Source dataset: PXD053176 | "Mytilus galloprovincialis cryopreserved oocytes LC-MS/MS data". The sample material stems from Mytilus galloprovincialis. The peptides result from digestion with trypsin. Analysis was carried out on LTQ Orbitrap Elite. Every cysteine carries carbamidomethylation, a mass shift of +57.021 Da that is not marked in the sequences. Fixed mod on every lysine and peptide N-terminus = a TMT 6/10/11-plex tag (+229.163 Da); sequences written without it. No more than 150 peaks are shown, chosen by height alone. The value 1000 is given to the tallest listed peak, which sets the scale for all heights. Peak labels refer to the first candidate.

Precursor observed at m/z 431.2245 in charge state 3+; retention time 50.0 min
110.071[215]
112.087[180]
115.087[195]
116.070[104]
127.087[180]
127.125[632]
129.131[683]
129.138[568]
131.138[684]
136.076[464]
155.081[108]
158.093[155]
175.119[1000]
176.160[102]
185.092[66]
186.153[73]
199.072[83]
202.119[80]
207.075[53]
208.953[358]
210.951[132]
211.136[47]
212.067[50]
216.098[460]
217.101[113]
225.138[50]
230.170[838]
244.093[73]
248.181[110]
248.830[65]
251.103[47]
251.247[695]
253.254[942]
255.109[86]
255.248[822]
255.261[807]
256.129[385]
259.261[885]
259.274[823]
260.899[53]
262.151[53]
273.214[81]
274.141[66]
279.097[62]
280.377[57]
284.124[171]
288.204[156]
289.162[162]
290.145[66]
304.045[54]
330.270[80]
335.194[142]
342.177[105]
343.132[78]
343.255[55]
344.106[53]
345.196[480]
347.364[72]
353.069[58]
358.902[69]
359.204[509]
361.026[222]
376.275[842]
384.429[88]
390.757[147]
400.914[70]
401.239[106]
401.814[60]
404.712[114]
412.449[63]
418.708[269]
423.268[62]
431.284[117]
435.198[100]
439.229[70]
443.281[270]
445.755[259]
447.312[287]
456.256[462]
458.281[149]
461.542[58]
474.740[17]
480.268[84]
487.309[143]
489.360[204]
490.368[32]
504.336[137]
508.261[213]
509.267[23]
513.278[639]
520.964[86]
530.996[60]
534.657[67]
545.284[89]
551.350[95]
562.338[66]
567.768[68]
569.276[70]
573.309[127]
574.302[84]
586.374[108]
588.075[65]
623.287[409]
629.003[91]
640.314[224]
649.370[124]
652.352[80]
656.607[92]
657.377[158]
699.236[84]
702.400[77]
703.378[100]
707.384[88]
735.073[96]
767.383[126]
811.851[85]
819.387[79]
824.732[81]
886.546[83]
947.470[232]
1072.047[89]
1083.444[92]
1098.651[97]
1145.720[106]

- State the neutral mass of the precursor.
  1290.652 Da, the result of (m/z minus 1.00728) times 3.

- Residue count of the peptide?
  The peptide has 9 residues.

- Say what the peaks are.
  175.119: y1 +R | 262.151: y2 +S | 359.204: y3 +P | 456.256: y4 +P | 513.278: y5 +G | 335.194: y6 2+ +R | 947.470: y8 +YD | 345.196: b1 +D | 508.261: b2 +Y | 623.287: b3 +D | 418.708: b5 2+ +RG | 158.093: y1-NH3 | 342.177: y3-NH3 | 439.229: y4-NH3 | 652.352: y6-NH3 | 767.383: y7-NH3 | 819.387: b5-NH3 | 480.268: a2 | 435.198: internal-YDR | 112.087: immonium R-NH3 | 136.076: immonium Y | 230.170: intact tag | 127.125: reporter | 129.131: reporter | 129.138: reporter | 131.138: reporter | 509.267: b2 iso1

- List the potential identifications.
  DYDRGPPSR
Conf.: confident
Could also be: none found

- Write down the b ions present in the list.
  b1, b2, b3 and b5.

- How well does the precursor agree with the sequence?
  Calculation gives m/z 431.2246, hence an error of -0.2 ppm.

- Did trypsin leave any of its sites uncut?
  After R4; 1 in total.

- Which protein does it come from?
  Heterogeneous nuclear ribonucleoprotein G (MGAL_10B022968, A0A8B6DM48), residues 370 to 378.